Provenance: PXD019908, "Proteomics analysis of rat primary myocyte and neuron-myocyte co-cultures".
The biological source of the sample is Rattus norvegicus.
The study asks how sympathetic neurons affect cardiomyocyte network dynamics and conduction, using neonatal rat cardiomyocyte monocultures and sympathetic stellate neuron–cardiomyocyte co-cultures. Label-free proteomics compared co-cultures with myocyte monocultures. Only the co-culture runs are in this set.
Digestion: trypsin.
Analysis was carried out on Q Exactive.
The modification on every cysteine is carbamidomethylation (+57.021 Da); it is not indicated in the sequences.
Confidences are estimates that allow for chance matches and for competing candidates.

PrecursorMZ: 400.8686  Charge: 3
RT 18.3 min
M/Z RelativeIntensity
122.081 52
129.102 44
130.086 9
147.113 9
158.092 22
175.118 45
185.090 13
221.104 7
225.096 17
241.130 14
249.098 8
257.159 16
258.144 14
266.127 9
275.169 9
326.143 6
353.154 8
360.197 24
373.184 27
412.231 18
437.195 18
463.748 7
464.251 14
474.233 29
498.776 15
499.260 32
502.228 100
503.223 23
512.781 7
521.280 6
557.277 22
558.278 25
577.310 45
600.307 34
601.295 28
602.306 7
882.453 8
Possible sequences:
  TRDEVTSHQK - 99%
Modified residues: none
Molecular formula: C48H81N17O19
Precursor mass error: -4.6 ppm
Matched intensity: 48%
Cleavages seen: 7 of 9
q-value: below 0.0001
Order not fixed by the main ion series: T1-D3
Fragment matches:
mz,ion
147.113,y1 +K
275.169,y2 +Q
412.231,y3 +H
499.260,y4 +S
600.307,y5 +T
373.184,b3 +TRD
502.228,b4 +E
601.295,b5 +V
129.102,y1-H2O
130.086,y1-NH3
257.159,y2-H2O
258.144,y2-NH3
241.130,b2-NH3
474.233,a4